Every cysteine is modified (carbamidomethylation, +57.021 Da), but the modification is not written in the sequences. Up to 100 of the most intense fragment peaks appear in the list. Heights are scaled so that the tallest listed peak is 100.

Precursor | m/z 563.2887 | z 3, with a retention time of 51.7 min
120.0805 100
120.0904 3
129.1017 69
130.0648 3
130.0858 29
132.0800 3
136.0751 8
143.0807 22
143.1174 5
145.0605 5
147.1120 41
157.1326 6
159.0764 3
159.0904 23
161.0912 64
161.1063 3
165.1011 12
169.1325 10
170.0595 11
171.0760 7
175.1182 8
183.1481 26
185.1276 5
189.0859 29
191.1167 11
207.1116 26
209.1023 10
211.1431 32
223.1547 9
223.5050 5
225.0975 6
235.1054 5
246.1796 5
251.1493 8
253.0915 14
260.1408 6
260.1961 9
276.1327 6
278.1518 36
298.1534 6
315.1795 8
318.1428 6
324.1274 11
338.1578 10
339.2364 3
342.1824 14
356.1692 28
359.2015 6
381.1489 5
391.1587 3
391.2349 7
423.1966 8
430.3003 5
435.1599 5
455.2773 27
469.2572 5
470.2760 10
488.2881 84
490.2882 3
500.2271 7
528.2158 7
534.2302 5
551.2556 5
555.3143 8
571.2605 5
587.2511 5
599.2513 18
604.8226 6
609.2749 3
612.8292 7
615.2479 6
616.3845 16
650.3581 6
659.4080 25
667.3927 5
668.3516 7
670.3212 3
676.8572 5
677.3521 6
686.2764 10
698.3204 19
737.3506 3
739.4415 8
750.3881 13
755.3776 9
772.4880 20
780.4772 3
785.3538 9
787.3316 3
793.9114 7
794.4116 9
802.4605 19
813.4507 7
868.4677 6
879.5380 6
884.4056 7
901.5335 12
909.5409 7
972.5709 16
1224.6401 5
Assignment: TSFQDHAVWKPLMK
Certainty: 99%
Elemental formula: C78H118N20O20S
Calculated mass: 1686.8552 Da
Mass error: -6.5 ppm
Backbone bonds with an ion: 13 of 13
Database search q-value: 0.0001
From protein: Armadillo repeat-containing protein 8 (Armc8, Q9DBR3)
Location: 420-433
Order not shown by the fragments: none
Marked peaks: 120.08 is imm F | 129.10 is y1-H2O | 130.09 is y1-NH3 | 147.11 is y1 | 159.09 is imm W | 161.09 is a2 | 171.08 is b2-H2O | 183.15 is internal PL-CO | 189.09 is b2 | 207.11 is internal SF-CO | 209.10 is internal HA | 211.14 is internal PL | 225.10 is internal DH-CO | 235.11 is internal SF | 253.09 is internal DH | 260.14 is y2-H2O | 276.13 is internal FQ | 278.15 is y2 | 315.18 is internal WK | 318.14 is b3-H2O | 324.13 is internal DHA | 339.24 is internal KPL | 342.18 is internal PLM | 381.15 is internal QDH | 391.16 is internal FQD | 391.23 is y3 | 423.20 is internal DHAV | 470.28 is y4-H2O | 488.29 is y4 | 528.22 is internal FQDH | 555.31 is y9 2+ | 612.83 is y10 2+ | 616.38 is y5 | 676.86 is y11 2+ | 750.39 is y12 2+ | 787.33 is b7 | 793.91 is y13 2+ | 794.41 is y13 2+ isotope | 802.46 is y6 | 901.53 is y7 | 972.57 is y8 | 1224.64 is y10

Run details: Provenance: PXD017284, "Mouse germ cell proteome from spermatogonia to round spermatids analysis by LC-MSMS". Taxon: Mus musculus. Recorded for this sample: material: male germ cells; fraction: fraction 5. Cleaved with trypsin. Fragment spectra were generated by HCD and measured on Q Exactive HF.